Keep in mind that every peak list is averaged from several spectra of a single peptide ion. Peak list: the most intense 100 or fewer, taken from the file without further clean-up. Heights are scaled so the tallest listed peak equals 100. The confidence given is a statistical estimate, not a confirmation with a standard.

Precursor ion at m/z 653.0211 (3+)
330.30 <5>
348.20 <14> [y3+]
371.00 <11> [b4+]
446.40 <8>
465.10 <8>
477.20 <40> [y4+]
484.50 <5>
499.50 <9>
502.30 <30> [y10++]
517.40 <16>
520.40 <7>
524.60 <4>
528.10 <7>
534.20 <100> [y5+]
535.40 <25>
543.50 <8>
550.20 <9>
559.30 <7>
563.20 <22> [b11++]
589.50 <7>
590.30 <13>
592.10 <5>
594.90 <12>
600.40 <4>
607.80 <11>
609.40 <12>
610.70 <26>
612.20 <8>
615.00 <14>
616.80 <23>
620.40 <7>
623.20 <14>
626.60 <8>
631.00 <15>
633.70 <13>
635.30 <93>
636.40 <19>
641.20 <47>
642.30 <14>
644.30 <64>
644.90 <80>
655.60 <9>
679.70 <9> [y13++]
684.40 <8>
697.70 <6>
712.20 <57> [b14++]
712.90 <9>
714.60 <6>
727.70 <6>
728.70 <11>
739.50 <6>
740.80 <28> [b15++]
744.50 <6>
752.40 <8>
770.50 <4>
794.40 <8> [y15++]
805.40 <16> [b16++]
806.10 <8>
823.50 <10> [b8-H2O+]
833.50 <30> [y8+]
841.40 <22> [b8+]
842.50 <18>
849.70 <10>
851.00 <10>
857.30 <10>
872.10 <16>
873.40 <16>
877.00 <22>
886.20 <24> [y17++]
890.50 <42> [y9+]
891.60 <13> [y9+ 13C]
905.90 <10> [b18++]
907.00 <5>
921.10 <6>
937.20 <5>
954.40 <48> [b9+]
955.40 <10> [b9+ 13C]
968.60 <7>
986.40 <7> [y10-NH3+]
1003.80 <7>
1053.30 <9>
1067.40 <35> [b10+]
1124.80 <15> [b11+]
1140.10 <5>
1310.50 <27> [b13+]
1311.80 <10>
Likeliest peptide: VSAILDEIILGGEIGESNK
Probability: 0.99
Modified residues: none | Chemical formula: C85H145N21O31 | Explained intensity: 42% | Bond coverage: 12 of 18 | Protein match: AP-2 complex subunit sigma (aps2, Q9Y7L6) | Taxon: Schizosaccharomyces pombe | Stretches of unproven order: V1-S2, A3-I4, L5-D6, E7-I8, G12-E13, S17-N18

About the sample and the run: Sample: Schizosaccharomyces pombe. Tandem mass spectra were obtained by CID. Fragment tolerance: 0.5 m/z.